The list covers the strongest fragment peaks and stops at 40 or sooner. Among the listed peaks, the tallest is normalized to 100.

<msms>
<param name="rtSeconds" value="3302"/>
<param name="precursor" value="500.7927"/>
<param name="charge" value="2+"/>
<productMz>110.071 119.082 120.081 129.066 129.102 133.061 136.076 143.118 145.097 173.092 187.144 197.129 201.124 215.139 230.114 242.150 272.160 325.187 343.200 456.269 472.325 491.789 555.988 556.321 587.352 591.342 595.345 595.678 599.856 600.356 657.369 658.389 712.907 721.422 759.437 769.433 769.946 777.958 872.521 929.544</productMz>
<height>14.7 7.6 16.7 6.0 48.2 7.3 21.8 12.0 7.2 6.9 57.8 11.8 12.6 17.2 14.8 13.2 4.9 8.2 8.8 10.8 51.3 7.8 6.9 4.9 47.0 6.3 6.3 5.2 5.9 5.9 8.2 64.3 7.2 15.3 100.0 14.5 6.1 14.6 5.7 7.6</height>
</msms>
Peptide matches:
* AGLTADARLL - firm, 99%
Modified residues: none
Molecular formula: C43H77N13O14
Monoisotopic mass: 999.5713 Da
Error: -0.4 ppm
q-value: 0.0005
Species: Homo sapiens
Peak identities:
129.066	b2
145.097	TA-CO internal
173.092	TA internal
187.144	LT-CO internal
197.129	LT-H2O internal
215.139	LT internal
242.150	b3
272.160	GLT internal
325.187	b4-H2O
343.200	b4
456.269	y9-H2O++
472.325	y4
491.789	prec-H2O++
587.352	y5
658.389	y6
759.437	y7
872.521	y8
929.544	y9

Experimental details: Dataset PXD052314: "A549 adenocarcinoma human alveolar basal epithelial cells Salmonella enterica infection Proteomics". Organisms in this study: Escherichia coli and Homo sapiens. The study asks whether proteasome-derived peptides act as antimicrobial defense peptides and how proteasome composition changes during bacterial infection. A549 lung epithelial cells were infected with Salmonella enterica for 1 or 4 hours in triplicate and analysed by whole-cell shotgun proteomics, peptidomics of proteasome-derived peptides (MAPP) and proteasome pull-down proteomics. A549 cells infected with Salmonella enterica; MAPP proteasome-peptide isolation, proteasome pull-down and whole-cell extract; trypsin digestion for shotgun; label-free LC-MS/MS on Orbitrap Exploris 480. Recorded for this sample: strain: A549; material: cells. No protease was added before measurement. The measurements used Orbitrap Exploris 480 as the mass spectrometer and HCD for fragmentation.